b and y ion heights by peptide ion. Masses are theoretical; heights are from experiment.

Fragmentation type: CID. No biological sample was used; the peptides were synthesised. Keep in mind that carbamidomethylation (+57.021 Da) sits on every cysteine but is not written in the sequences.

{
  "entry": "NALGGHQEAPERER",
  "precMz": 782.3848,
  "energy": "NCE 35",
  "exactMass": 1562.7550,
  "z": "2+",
  "masses": [304.162,460.263,550.273,576.281,589.305,633.303,678.332,686.358,725.363,757.395,807.374,878.411,886.438,975.464,1014.496,1104.507,1260.608,1265.598,1389.651],
  "heights": [3,13,19,7,3,9,12,37,18,100,37,21,8,2,8,5,7,1,45],
  "annotation": ["y2","y3","b6","y9++","y4","y11++","b7","y5","y13++","y6","b8","b9","y7","b10","y8","b11","b12","y11","b13"]
}

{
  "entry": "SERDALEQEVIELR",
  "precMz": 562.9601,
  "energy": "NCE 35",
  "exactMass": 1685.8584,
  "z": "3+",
  "masses": [175.119,187.095,217.082,265.668,280.127,288.203,315.203,336.669,373.183,379.724,401.190,417.246,443.753,465.220,488.210,508.275,530.330,559.247,579.275,600.335,629.398,635.817,672.331,700.339,735.899,756.881,758.441,800.420,801.374,886.499,929.432,1015.542,1058.475,1128.626,1157.543,1270.627,1399.670],
  "heights": [1,1,1,1,1,8,2,1,1,1,6,20,9,13,1,2,100,1,26,1,30,10,10,6,1,5,17,1,13,5,3,1,4,1,1,1,1],
  "annotation": ["y1","b3++","b2","y4++","b5++","y2","y5++","b6++","b3","y6++","b7++","y3","y7++","b8++","b4","y8++","y4","b5","b10++","y10++","y5","b11++","b6","b12++","y12++","b13++","y6","y13++","b7","y7","b8","y8","b9","y9","b10","b11","b12"]
}

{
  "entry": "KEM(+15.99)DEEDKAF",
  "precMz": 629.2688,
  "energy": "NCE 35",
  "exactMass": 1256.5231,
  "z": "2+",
  "masses": [237.123,258.145,305.148,325.129,365.218,369.669,405.180,427.182,480.245,511.211,520.207,546.729,565.221,609.288,649.250,738.330,778.292,853.357,893.319,1000.393,1021.414,1092.451,1129.435],
  "heights": [9,1,1,1,12,1,5,1,11,9,25,100,2,5,8,12,25,3,42,5,32,1,10],
  "annotation": ["y2","b2","y5++","b5++","y3","y6++","b3","y7++","y4","b8++","b4","b9++","y9++","y5","b5","y6","b6","y7","b7","y8","b8","b9","y9"]
}